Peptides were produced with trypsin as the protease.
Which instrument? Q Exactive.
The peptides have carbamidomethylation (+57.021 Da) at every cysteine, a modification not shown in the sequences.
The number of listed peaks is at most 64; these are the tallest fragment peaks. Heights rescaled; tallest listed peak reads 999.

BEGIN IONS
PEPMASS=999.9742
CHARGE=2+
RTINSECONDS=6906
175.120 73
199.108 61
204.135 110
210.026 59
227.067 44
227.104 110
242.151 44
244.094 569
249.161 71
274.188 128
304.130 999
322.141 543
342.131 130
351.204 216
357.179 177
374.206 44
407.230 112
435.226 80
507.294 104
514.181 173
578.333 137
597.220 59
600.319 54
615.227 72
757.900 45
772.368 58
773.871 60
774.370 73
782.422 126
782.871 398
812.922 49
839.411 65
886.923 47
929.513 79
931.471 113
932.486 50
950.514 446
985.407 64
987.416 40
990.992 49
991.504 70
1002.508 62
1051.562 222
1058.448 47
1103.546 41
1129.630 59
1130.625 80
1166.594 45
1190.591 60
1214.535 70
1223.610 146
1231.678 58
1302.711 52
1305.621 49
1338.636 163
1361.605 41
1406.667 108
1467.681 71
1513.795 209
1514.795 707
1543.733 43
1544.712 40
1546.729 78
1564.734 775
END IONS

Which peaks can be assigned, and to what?
199.108	internal TP
204.135	y2
227.104	internal PE
304.130	b3-H2O
322.141	b3
342.131	internal PED
351.204	y3
374.206	internal YLP
407.230	a4
435.226	b4
507.294	y5
514.181	internal PEDGD
578.333	y6
615.227	internal PEDGDT
773.871	y16-H2O++
774.370	y16-H2O++ isotope
782.422	y8
782.871	y16++
839.411	y17++
950.514	y10
1051.562	y11
1166.594	y12
1223.610	y13
1338.636	y14
1467.681	y15
1546.729	y16-H2O
1564.734	y16

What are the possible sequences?
1. ASYLPEDGDTPAGFAGVFGK, 99%
Likely co-fragmented peptide: DQLQPDATSLGLEIQDVR/2 at m/z 999.51, with y1 175.120, b2 244.094, y2 274.188, b3 357.179, y8 929.513, y10 1129.630, y14 1513.795